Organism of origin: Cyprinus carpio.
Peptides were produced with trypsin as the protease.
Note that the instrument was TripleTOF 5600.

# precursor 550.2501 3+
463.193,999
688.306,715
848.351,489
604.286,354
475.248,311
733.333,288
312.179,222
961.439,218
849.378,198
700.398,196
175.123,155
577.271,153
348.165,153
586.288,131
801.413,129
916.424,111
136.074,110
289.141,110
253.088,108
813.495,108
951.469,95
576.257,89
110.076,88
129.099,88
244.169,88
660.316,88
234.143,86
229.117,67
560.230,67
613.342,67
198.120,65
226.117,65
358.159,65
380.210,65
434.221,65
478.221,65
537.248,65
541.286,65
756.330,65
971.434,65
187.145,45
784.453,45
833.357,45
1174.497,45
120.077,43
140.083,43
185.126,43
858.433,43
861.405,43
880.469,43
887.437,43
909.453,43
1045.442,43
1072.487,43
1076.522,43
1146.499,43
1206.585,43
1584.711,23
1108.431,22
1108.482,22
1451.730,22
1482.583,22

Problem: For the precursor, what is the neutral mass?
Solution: In daltons, 1647.728, from (m/z − 1.00728) × 3.

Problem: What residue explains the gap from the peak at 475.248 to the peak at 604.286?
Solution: The residue mass of glutamate (E) is 129.043, which matches the gap of 129.038.

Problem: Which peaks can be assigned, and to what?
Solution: 136.074: imm. Y; 226.117: internal PQ; 229.117: internal LD; 312.179: y2; 348.165: b3; 358.159: y5-18^2+; 463.193: b4; 475.248: y3; 604.286: y4; 660.316: a6; 688.306: b6; 733.333: y5; 848.351: y6; 916.424: b8; 961.439: y7; 1045.442: b9; 1072.487: y8-17; 1174.497: b10

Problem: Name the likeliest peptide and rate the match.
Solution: (pyro)-QVHDPQLDEEYHR (99%)